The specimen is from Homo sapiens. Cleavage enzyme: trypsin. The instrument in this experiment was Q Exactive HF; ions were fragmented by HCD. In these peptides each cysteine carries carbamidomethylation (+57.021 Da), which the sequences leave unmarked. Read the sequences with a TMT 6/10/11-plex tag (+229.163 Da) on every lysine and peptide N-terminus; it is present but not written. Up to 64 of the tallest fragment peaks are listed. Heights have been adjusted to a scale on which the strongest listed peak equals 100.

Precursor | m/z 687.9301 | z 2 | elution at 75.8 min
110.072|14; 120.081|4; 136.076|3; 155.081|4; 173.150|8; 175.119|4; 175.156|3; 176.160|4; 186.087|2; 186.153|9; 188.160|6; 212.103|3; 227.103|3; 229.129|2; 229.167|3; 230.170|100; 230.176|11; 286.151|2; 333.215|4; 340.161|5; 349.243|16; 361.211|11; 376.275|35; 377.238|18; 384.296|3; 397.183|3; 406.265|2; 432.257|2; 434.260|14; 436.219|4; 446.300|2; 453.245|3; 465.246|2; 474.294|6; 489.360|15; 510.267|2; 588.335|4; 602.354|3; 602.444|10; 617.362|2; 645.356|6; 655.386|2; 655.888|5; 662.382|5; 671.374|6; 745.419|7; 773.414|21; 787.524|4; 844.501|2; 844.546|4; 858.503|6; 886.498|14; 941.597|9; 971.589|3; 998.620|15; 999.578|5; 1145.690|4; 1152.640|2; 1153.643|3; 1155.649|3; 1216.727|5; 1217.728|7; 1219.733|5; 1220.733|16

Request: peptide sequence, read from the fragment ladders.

From precursor m/z 687.9301 and charge 2+, the neutral mass comes to 1373.846 Da.

y series | from C-terminus | start H2O + H+ (19.018):
y1 376.275: +357.257 = K(+229.16)
y2 489.360: +113.085 = L/I
y3 602.444: +113.084 = L/I
y5 787.524: +185.080 = a gap that may be A + N, or G + Q (this step gives no order)
y6 844.546: +57.022 = G
y7 941.597: +97.051 = P
y8 998.620: +57.023 = G
The whole peptide (MH+) lies 376.23 above the last y ion, matching F with the terminal +229.16

b series, N-terminal end first, starting from the mass of a proton (1.007):
b1 377.238: +376.231 = F with the terminal +229.16
b2 434.260: +57.022 = G
b4 588.335: +154.075 = a gap that may be G + P (this step gives no order)
b5 645.356: +57.021 = G
b6 773.414: +128.058 = Q
b7 886.498: +113.084 = L/I
b8 999.578: +113.080 = L/I
(MH+ - H2O) less the final b ion: 357.26 = K(+229.16)

The matched sequence, FGPGGQLIK, has a theoretical mass of 1373.844 Da. Note that the steps do not separate L from I.

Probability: 0.99
Fragment ions:
ion	m/z
Imm-F	120.081
internal GPG	212.103
whole tag	230.170
internal PGGQ	340.161
a1	349.243
y1	376.275
b1	377.238
a2	406.265
b2	434.260
internal PGGQL	453.245
y2	489.360
b4	588.335
y3	602.444
a5	617.362
b5	645.356
a6	745.419
b6	773.414
y5	787.524
y6	844.546
a7	858.503
b7	886.498
y7	941.597
a8	971.589
y8	998.620
b8	999.578